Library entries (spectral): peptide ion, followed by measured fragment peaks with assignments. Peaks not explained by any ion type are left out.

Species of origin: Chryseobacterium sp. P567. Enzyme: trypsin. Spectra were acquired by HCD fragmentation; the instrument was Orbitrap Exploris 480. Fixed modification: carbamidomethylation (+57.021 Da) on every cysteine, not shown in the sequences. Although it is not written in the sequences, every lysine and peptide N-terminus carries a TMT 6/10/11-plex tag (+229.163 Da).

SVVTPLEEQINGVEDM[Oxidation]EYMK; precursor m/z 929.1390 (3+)
136.075 = 7 = Imm-Y
183.149 = 6 = PL-CO internal
211.144 = 8 = PL internal
230.170 = 42 = intact tag
240.098 = 12 = EQ-H2O internal
241.082 = 7 = EE-H2O internal
258.108 = 9 = EQ internal
259.093 = 10 = EE internal
317.202 = 5 = b1
340.186 = 20 = PLE internal
376.275 = 43 = y1
388.276 = 4 = a2
416.270 = 15 = b2
469.230 = 9 = PLEE internal
507.316 = 24 = y2
515.338 = 37 = b3
597.288 = 9 = PLEEQ internal
598.375 = 13 = b4-H2O
616.386 = 100 = b4
670.377 = 20 = y3
799.421 = 11 = y4
826.522 = 32 = b6
882.459 = 10 = y5-CH4SO
955.564 = 34 = b7
997.486 = 13 = y6-CH4SO
1061.485 = 5 = y6
1084.606 = 22 = b8
1126.525 = 20 = y7-CH4SO
1190.526 = 9 = y7
1212.664 = 14 = b9
1213.675 = 15 = b9 13C
1396.658 = 6 = y10-CH4SO
Assignment confidence: high